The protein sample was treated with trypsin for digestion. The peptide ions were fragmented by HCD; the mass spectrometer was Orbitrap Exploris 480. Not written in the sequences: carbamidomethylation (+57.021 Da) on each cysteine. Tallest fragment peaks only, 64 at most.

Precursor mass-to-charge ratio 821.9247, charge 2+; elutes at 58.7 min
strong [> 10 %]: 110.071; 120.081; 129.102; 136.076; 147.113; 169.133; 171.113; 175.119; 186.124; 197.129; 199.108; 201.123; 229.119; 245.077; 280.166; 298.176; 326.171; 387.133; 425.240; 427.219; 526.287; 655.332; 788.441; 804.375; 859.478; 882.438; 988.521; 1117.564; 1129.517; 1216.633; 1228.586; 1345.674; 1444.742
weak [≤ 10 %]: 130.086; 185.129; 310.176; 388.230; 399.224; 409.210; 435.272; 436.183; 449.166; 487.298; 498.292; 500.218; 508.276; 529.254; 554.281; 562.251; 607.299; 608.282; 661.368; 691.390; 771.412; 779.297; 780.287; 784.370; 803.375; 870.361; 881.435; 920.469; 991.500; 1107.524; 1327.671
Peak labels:
175.119 y1+
388.230 y3+
487.298 y4+
691.390 y6+
788.441 y7+
859.478 y8+
988.521 y9+
1117.564 y10+
1216.633 y11+
1345.674 y12+
1444.742 y13+
199.108 b2+
298.176 b3+
427.219 b4+
526.287 b5+
655.332 b6+
784.370 b7+
1327.671 y12-H2O+
280.166 b3-H2O+
409.210 b4-H2O+
508.276 b5-H2O+
171.113 a2+
399.224 a4+
498.292 a5+
169.133 internal PV-CO
197.129 internal PV
201.123 internal VE-CO
229.119 internal VE
326.171 internal PVE
425.240 internal PVEV
554.281 internal PVEVE
120.081 imm. F
Possible sequences:
#1 TPVEVEEAPGFVVNR - 99%
PTMs: none
Theoretical neutral mass: 1641.8362 Da
Error: -0.8 ppm
Matched intensity: 71%
Bonds covered: 11 of 14
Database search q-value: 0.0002
Neutral mass: 1641.835 Da
Residues the ladder does not order: T1-P2, G10-F11, V13-N14